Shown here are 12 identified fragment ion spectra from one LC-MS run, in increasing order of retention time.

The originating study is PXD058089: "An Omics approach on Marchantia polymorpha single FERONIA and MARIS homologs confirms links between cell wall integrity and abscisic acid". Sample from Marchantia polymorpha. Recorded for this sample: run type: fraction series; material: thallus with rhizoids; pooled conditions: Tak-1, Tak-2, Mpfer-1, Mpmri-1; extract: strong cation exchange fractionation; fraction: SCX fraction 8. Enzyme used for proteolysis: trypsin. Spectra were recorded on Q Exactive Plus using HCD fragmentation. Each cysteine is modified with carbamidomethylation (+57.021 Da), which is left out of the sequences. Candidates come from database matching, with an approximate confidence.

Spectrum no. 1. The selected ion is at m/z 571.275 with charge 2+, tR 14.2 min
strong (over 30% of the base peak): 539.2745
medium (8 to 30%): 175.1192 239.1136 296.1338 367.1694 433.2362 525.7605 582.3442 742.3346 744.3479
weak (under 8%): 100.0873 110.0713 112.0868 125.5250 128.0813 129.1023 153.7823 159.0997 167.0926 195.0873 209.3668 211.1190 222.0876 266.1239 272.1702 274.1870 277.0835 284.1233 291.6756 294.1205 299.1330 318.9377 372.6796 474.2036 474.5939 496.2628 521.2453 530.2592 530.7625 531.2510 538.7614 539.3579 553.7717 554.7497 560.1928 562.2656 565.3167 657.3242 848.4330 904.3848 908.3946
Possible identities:
1) M(ox)EGPEPGRPR: 90%
Formula: C46H76N16O16S
Calculated monoisotopic mass: 1140.5346 Da
Neutral mass: 1140.535 Da
Stretches of unproven order: M1-E2, G3-E5, P6-R8
Annotation: 175.1192 y1+ +R | 272.1702 y2+ +P | 582.3442 y5+ +PGR | 291.6756 y5++ | 433.2362 y8++ +GPE | 277.0835 b2+ +M(ox)E | 565.3167 y5-NH3+ | 848.4330 y8-NH3+ | 539.2745 prec-CH4SO++ | 562.2656 prec-H2O++ | 284.1233 int EGP | 112.0868 imm. R-NH3

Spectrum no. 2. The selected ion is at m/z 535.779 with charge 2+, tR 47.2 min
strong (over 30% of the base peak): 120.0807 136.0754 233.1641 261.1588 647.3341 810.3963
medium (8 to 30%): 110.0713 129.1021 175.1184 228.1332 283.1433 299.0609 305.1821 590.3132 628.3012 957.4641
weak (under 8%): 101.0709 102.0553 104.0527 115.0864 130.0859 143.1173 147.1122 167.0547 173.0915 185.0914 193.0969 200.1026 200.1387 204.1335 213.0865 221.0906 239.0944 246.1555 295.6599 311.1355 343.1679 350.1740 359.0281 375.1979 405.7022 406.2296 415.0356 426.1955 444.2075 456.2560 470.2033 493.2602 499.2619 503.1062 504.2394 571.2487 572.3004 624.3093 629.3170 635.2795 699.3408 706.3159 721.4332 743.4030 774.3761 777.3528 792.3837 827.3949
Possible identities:
1) LFYGPSTTGK: 99%
Formula: C50H75N11O15
Calculated monoisotopic mass: 1069.5444 Da
Neutral mass: 1069.543 Da
Stretches of unproven order: none
Annotation: 147.1122 y1+ +K | 204.1335 y2+ +G | 305.1821 y3+ +T | 406.2296 y4+ +T | 493.2602 y5+ +S | 590.3132 y6+ +P | 295.6599 y6++ | 647.3341 y7+ +G | 810.3963 y8+ +Y | 405.7022 y8++ | 957.4641 y9+ +F | 261.1588 b2+ +LF | 129.1021 y1-H2O+ | 130.0859 y1-NH3+ | 572.3004 y6-H2O+ | 629.3170 y7-H2O+ | 792.3837 y8-H2O+ | 233.1641 a2+ | 185.0914 int PS | 193.0969 int YG-CO | 221.0906 int YG | 283.1433 int FY-CO | 311.1355 int FY | 444.2075 int PSTTG | 120.0807 imm. F | 136.0754 imm. Y

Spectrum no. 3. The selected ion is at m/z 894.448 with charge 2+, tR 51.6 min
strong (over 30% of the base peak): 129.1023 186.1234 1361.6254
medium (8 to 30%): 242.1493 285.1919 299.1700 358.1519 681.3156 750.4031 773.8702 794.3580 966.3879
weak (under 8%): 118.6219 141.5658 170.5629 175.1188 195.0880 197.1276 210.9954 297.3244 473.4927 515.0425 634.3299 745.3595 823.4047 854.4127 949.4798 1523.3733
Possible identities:
1) AAVGKPGQLGDCPFSQR: 90%
Formula: C76H122N24O24S
Calculated monoisotopic mass: 1786.8785 Da
Neutral mass: 1786.881 Da
Stretches of unproven order: P6-D11, P13-Q16
Annotation: 175.1188 y1+ +R | 634.3299 y5+ | 794.3580 y6+ +C | 1361.6254 y12+ | 681.3156 y12++ | 745.3595 y13++ +K | 773.8702 y14++ +G | 823.4047 y15++ +V | 242.1493 b3+ +AAV | 299.1700 b4+ +G | 186.1234 int GK | 285.1919 int VGK

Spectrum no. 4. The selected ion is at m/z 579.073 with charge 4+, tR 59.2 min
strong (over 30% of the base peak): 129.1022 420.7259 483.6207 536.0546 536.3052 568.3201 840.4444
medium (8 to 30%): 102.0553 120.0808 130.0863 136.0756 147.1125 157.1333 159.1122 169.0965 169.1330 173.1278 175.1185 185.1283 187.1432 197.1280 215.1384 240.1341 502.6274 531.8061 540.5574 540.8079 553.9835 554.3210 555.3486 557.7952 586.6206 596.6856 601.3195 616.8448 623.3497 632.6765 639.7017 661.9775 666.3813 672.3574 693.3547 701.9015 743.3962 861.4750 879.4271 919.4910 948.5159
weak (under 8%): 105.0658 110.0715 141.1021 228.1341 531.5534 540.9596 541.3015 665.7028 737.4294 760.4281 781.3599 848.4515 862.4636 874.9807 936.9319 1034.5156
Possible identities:
1) KVVEVPKEPEPVAAPAAPVEEK: 90%
Formula: C105H173N25O33
Calculated monoisotopic mass: 2312.2628 Da
Neutral mass: 2312.263 Da
Stretches of unproven order: K1-V5, P6-E10, P18-E21
Annotation: 147.1125 y1+ +K | 601.3195 y5+ | 672.3574 y6+ +A | 743.3962 y7+ +A | 840.4444 y8+ +P | 420.7259 y8++ | 541.3015 y11++ +VAA | 555.3486 b5+ | 568.3201 b10++ | 616.8448 b11++ +P | 666.3813 b12++ +V | 701.9015 b13++ +A | 129.1022 y1-H2O+ | 130.0863 y1-NH3+ | 240.1341 int AAP | 102.0553 imm. E

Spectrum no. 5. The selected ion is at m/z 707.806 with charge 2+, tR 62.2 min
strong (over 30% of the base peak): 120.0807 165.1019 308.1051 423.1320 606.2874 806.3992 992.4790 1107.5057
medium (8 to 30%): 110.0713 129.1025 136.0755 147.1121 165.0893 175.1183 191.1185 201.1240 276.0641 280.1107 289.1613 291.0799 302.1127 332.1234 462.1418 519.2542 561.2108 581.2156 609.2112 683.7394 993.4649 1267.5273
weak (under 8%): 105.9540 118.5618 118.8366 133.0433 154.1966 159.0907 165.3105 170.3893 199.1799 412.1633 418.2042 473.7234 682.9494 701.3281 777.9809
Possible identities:
1) FCDWVTSTENR: 99%
Formula: C60H87N17O21S
Calculated monoisotopic mass: 1413.5983 Da
Neutral mass: 1413.597 Da
Stretches of unproven order: V5-T6
Annotation: 175.1183 y1+ +R | 289.1613 y2+ +N | 418.2042 y3+ +E | 519.2542 y4+ +T | 606.2874 y5+ +S | 806.3992 y7+ +VT | 992.4790 y8+ +W | 1107.5057 y9+ +D | 1267.5273 y10+ +C | 308.1051 b2+ +FC | 423.1320 b3+ +D | 609.2112 b4+ +W | 280.1107 a2+ | 581.2156 a4+ | 201.1240 int VT | 276.0641 int CD | 302.1127 int DW | 462.1418 int CDW | 561.2108 int CDWV | 120.0807 imm. F | 133.0433 imm. C(cam) | 159.0907 imm. W

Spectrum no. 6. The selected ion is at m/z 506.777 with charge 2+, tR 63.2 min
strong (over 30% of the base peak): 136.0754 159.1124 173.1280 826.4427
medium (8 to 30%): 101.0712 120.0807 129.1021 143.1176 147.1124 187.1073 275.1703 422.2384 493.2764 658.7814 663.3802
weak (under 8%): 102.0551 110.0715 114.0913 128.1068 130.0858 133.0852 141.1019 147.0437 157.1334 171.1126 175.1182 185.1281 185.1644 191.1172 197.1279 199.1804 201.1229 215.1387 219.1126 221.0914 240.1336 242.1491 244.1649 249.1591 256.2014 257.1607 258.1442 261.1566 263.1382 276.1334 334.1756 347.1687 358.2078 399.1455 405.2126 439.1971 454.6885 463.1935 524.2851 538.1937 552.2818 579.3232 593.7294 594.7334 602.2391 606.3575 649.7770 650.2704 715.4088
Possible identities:
1) SVYGIAFQK: 99%
Formula: C48H73N11O13
Calculated monoisotopic mass: 1011.5389 Da
Neutral mass: 1011.539 Da
Stretches of unproven order: S1-V2
Annotation: 147.1124 y1+ +K | 275.1703 y2+ +Q | 422.2384 y3+ +F | 493.2764 y4+ +A | 606.3575 y5+ +I | 663.3802 y6+ +G | 826.4427 y7+ +Y | 187.1073 b2+ +SV | 129.1021 y1-H2O+ | 130.0858 y1-NH3+ | 257.1607 y2-H2O+ | 258.1442 y2-NH3+ | 405.2126 y3-NH3+ | 159.1124 a2+ | 143.1176 int GI-CO | 157.1334 int IA-CO | 171.1126 int GI | 185.1281 int IA | 191.1172 int AF-CO | 219.1126 int AF | 221.0914 int YG | 242.1491 int GIA | 263.1382 int VY | 276.1334 int FQ | 334.1756 int YGI | 347.1687 int AFQ | 101.0712 imm. Q | 120.0807 imm. F | 136.0754 imm. Y

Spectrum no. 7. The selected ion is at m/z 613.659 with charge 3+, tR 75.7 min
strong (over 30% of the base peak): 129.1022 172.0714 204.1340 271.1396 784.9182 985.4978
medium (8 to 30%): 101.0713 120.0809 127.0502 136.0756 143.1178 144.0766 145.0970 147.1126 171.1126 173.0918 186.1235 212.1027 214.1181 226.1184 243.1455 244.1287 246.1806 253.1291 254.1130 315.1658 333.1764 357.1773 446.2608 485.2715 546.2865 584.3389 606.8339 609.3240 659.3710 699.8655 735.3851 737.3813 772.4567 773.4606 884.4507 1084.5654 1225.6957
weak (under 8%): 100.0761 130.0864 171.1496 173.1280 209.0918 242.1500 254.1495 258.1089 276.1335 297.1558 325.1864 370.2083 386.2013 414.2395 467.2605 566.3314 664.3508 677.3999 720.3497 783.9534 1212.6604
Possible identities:
1) NGVVAADKVTFQYLEGK: 99%
Formula: C83H131N21O26
Calculated monoisotopic mass: 1837.9574 Da
Neutral mass: 1837.955 Da
Stretches of unproven order: N1-G2
Annotation: 147.1126 y1+ +K | 204.1340 y2+ +G | 333.1764 y3+ +E | 446.2608 y4+ +L | 609.3240 y5+ +Y | 737.3813 y6+ +Q | 884.4507 y7+ +F | 985.4978 y8+ +T | 1084.5654 y9+ +V | 1212.6604 y10+ +K | 606.8339 y10++ | 664.3508 y11++ +D | 699.8655 y12++ +A | 735.3851 y13++ +A | 784.9182 y14++ +V | 172.0714 b2+ +NG | 271.1396 b3+ +V | 370.2083 b4+ +V | 129.1022 y1-H2O+ | 130.0864 y1-NH3+ | 186.1235 y2-H2O+ | 315.1658 y3-H2O+ | 720.3497 y6-NH3+ | 253.1291 b3-H2O+ | 254.1130 b3-NH3+ | 144.0766 a2+ | 243.1455 a3+ | 143.1178 int VA-CO | 171.1126 int VA | 242.1500 int VAA | 244.1287 int DK | 258.1089 int AAD | 276.1335 int FQ | 357.1773 int VAAD | 101.0713 imm. Q | 120.0809 imm. F | 136.0756 imm. Y
Likely interfering peptide: ATVNVKPNLQIIANDVK/3 at m/z 613.02, with 173.0918 b2+ | 246.1806 y2+ | 386.2013 b4+ | 485.2715 b5+ | 546.2865 y5+ | 659.3710 y6+ | 772.4567 y7+

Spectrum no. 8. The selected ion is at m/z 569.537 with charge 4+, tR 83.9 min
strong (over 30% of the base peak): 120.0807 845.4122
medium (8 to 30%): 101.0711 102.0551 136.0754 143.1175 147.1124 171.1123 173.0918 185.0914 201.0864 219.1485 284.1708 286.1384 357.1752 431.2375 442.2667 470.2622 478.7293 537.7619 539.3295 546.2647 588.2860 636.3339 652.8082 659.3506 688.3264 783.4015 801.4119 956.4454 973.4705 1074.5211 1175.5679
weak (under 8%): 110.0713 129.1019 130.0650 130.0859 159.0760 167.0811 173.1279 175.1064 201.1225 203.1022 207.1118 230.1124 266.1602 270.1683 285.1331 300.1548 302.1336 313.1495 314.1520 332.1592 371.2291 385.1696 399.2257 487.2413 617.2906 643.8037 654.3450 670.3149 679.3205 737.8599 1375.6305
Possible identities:
1) LGDLAPSFVAETTQGEIDFHK: 99%
Formula: C102H155N25O34
Calculated monoisotopic mass: 2274.1168 Da
Neutral mass: 2274.119 Da
Stretches of unproven order: L1-G2, P6-S7, G15-E16
Annotation: 147.1124 y1+ +K | 284.1708 y2+ +H | 431.2375 y3+ +F | 546.2647 y4+ +D | 659.3506 y5+ +I | 845.4122 y7+ +GE | 973.4705 y8+ +Q | 487.2413 y8++ | 1074.5211 y9+ +T | 537.7619 y9++ | 1175.5679 y10+ +T | 588.2860 y10++ | 652.8082 y11++ +E | 1375.6305 y12+ +A | 688.3264 y12++ | 737.8599 y13++ +V | 171.1123 b2+ +LG | 286.1384 b3+ +D | 399.2257 b4+ +L | 470.2622 b5+ +A | 654.3450 b7+ +PS | 801.4119 b8+ +F | 129.1019 y1-H2O+ | 130.0859 y1-NH3+ | 266.1602 y2-H2O+ | 956.4454 y8-NH3+ | 478.7293 y8-NH3++ | 643.8037 y11-H2O++ | 679.3205 y12-H2O++ | 636.3339 b7-H2O+ | 783.4015 b8-H2O+ | 143.1175 a2+ | 371.2291 a4+ | 442.2667 a5+ | 167.0811 int PS-H2O | 173.0918 int AE-CO | 175.1064 int TT-CO | 185.0914 int PS | 201.0864 int AE | 203.1022 int TT | 230.1124 int TQ | 285.1331 int FH | 300.1548 int DLA | 302.1336 int AET | 332.1592 int PSF | 357.1752 int GDLA | 101.0711 imm. Q | 102.0551 imm. E | 110.0713 imm. H | 120.0807 imm. F

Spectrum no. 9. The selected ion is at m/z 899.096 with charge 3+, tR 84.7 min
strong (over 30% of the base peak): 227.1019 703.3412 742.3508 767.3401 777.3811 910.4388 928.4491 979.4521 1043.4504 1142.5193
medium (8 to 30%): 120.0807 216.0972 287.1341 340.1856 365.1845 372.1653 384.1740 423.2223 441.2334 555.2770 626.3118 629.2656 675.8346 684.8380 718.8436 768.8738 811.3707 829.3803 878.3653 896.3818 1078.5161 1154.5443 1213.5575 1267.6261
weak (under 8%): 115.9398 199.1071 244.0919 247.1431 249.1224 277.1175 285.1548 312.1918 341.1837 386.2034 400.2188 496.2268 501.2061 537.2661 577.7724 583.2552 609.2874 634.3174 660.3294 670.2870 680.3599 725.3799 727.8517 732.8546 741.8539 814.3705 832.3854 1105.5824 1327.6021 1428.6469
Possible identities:
1) AYHEQLSVPEITNAVFEPSSMM(ox)AK: 95%
Formula: C118H183N29O39S2
Calculated monoisotopic mass: 2694.2669 Da
Neutral mass: 2694.266 Da
Stretches of unproven order: A1-H3, P9-E10, M22-K24
Annotation: 365.1845 y3+ +M(ox)AK | 496.2268 y4+ +M | 583.2552 y5+ +S | 670.2870 y6+ +S | 767.3401 y7+ +P | 384.1740 y7++ | 896.3818 y8+ +E | 1043.4504 y9+ +F | 1142.5193 y10+ +V | 1213.5575 y11+ +A | 1327.6021 y12+ +N | 1428.6469 y13+ +T | 372.1653 b3+ +AYH | 501.2061 b4+ +E | 629.2656 b5+ +Q | 742.3508 b6+ +L | 829.3803 b7+ +S | 928.4491 b8+ +V | 1154.5443 b10+ +PE | 577.7724 b10++ | 1267.6261 b11+ +I | 634.3174 b11++ | 684.8380 b12++ +T | 777.3811 b14++ +NA | 703.3412 y7-CH4SO+ | 832.3854 y8-CH4SO+ | 878.3653 y8-H2O+ | 979.4521 y9-CH4SO+ | 1078.5161 y10-CH4SO+ | 811.3707 b7-H2O+ | 910.4388 b8-H2O+ | 675.8346 b12-H2O++ | 732.8546 b13-H2O++ | 768.8738 b14-NH3++ | 199.1071 int PE-CO | 216.0972 int TN | 227.1019 int PE | 247.1431 int VF | 249.1224 int FE-CO | 277.1175 int FE | 285.1548 int NAV | 287.1341 int TNA | 340.1856 int PEI | 386.2034 int TNAV | 400.2188 int ITNA | 441.2334 int PEIT | 555.2770 int PEITN | 626.3118 int PEITNA | 120.0807 imm. F

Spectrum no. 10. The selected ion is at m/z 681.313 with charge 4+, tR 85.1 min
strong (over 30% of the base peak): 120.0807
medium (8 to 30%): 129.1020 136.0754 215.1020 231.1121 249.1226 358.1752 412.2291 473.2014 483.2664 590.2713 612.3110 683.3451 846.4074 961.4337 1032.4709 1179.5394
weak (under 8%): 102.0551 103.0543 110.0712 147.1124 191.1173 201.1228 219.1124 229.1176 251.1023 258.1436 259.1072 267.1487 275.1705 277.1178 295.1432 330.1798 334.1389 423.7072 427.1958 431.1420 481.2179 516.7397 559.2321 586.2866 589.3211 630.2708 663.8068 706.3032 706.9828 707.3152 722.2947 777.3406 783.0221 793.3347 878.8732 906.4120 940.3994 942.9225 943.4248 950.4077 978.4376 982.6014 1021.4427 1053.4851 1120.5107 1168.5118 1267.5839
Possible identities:
1) EFVDLYAKDEDAFFADYAEAHQK: 99%
Formula: C125H172N28O41
Calculated monoisotopic mass: 2721.2235 Da
Neutral mass: 2721.223 Da
Stretches of unproven order: E1-F2, D4-L5, D9-A12
Annotation: 147.1124 y1+ +K | 275.1705 y2+ +Q | 412.2291 y3+ +H | 483.2664 y4+ +A | 612.3110 y5+ +E | 683.3451 y6+ +A | 846.4074 y7+ +Y | 423.7072 y7++ | 961.4337 y8+ +D | 481.2179 y8++ | 1032.4709 y9+ +A | 516.7397 y9++ | 1179.5394 y10+ +F | 590.2713 y10++ | 663.8068 y11++ +F | 878.8732 y15++ | 942.9225 y16++ +K | 978.4376 y17++ +A | 706.9828 y18+++ +Y | 783.0221 y20+++ +DL | 277.1178 b2+ +EF | 129.1020 y1-H2O+ | 258.1436 y2-NH3+ | 943.4248 y8-H2O+ | 259.1072 b2-H2O+ | 358.1752 b3-H2O+ | 473.2014 b4-H2O+ | 586.2866 b5-H2O+ | 102.0551 a1+ | 249.1226 a2+ | 191.1173 int AF-CO | 201.1228 int DL-CO | 215.1020 int VD | 219.1124 int AF | 229.1176 int DL | 267.1487 int FF-CO | 295.1432 int FF | 334.1389 int DAF | 431.1420 int DEDA | 110.0712 imm. H | 120.0807 imm. F | 136.0754 imm. Y | 707.3152 y18+++ isotope

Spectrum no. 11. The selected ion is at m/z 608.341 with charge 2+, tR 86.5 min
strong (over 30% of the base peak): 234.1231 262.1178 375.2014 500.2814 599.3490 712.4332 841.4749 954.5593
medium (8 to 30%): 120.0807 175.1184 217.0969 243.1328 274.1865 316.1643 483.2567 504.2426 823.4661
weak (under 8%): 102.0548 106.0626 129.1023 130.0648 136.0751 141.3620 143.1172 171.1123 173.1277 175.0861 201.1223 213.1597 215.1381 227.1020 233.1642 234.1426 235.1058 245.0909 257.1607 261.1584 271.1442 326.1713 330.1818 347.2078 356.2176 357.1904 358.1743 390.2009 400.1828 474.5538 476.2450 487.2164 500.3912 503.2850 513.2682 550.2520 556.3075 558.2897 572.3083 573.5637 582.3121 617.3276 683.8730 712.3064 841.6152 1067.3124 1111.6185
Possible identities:
1) NFLELVPEVR: 99%
Formula: C56H90N14O16
Calculated monoisotopic mass: 1214.6659 Da
Neutral mass: 1214.667 Da
Stretches of unproven order: N1-F2, P7-E8
Annotation: 175.1184 y1+ +R | 274.1865 y2+ +V | 500.2814 y4+ +PE | 599.3490 y5+ +V | 712.4332 y6+ +L | 841.4749 y7+ +E | 954.5593 y8+ +L | 262.1178 b2+ +NF | 375.2014 b3+ +L | 504.2426 b4+ +E | 617.3276 b5+ +L | 257.1607 y2-NH3+ | 483.2567 y4-NH3+ | 823.4661 y7-H2O+ | 245.0909 b2-NH3+ | 357.1904 b3-H2O+ | 358.1743 b3-NH3+ | 487.2164 b4-NH3+ | 234.1231 a2+ | 347.2078 a3+ | 213.1597 int LV | 215.1381 int LE-CO | 227.1020 int PE | 233.1642 int FL-CO | 243.1328 int LE | 261.1584 int FL | 326.1713 int VPE | 356.2176 int LEL | 390.2009 int FLE | 503.2850 int FLEL | 102.0548 imm. E | 120.0807 imm. F

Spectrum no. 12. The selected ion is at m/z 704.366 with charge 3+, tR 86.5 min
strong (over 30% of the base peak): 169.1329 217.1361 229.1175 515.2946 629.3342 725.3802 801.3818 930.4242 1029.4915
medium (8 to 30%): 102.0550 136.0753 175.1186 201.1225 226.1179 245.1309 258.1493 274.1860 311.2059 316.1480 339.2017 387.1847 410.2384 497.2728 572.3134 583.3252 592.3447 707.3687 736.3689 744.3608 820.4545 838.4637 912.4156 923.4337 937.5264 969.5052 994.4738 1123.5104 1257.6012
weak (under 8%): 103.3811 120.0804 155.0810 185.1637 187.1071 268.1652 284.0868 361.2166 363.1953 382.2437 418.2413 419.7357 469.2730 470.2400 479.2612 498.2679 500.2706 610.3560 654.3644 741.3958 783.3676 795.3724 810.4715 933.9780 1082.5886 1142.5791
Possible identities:
1) LMPGAIASIDIVEGDGGPGSVR: 99%
Formula: C90H151N25O31S
Calculated monoisotopic mass: 2110.0729 Da
Neutral mass: 2110.076 Da
Stretches of unproven order: L1-M2, P3-A5
Annotation: 175.1186 y1+ +R | 274.1860 y2+ +V | 361.2166 y3+ +S | 418.2413 y4+ +G | 515.2946 y5+ +P | 258.1493 y5++ | 572.3134 y6+ +G | 629.3342 y7+ +G | 744.3608 y8+ +D | 801.3818 y9+ +G | 930.4242 y10+ +E | 1029.4915 y11+ +V | 1142.5791 y12+ +I | 1257.6012 y13+ +D | 933.9780 y20++ | 245.1309 b2+ +LM | 470.2400 b5+ +PGA | 583.3252 b6+ +I | 654.3644 b7+ +A | 741.3958 b8+ +S | 969.5052 b10+ +ID | 1082.5886 b11+ +I | 498.2679 y5-NH3+ | 783.3676 y9-H2O+ | 912.4156 y10-H2O+ | 217.1361 a2+ | 155.0810 int PG | 201.1225 int SI | 226.1179 int PGA | 229.1175 int ID | 316.1480 int SID | 339.2017 int PGAI | 387.1847 int ASID | 410.2384 int PGAIA | 497.2728 int PGAIAS | 102.0550 imm. E
Likely interfering peptide: VSVEAGATFGWER/2 at m/z 704.85, with 187.1071 b2+ | 795.3724 y6+ | 923.4337 y8+ | 994.4738 y9+ | 1123.5104 y10+